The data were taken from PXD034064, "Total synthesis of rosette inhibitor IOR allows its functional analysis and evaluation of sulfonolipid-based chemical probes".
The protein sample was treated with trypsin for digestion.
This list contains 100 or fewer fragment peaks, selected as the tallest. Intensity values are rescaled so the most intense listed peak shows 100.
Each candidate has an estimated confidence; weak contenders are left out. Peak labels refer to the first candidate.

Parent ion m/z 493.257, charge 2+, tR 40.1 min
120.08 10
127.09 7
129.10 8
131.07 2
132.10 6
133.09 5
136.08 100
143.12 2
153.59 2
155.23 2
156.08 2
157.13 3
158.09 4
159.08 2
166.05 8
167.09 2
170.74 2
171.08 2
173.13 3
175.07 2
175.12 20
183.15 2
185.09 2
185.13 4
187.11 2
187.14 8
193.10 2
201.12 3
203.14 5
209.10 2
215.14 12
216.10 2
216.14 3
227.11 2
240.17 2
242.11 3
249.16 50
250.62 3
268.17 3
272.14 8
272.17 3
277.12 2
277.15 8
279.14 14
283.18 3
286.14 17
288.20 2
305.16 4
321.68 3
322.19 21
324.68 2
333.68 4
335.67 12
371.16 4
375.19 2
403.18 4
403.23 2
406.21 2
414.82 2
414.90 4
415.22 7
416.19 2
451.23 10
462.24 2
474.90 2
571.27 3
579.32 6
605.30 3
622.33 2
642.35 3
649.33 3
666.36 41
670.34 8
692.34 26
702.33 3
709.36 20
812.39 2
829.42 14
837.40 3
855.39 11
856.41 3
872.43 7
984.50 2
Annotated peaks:
175.12  y1
322.19  y2
451.23  y3
579.32  y4
666.36  y5
333.68  y5^2
829.42  y6
415.22  y6^2
158.09  y1-NH3
305.16  y2-NH3
649.33  y5-NH3
324.68  y5-H2O^2
812.39  y6-NH3
406.21  y6-H2O^2
129.10  a1
216.14  int. SK
277.12  int. EF
120.08  Imm-F
136.08  Imm-Y
Possible identities:
  [Carbamyl]-LYSKEFR (0.65)
  LYSK[Carbamyl]EFR (0.10)
The fragments leave the site open.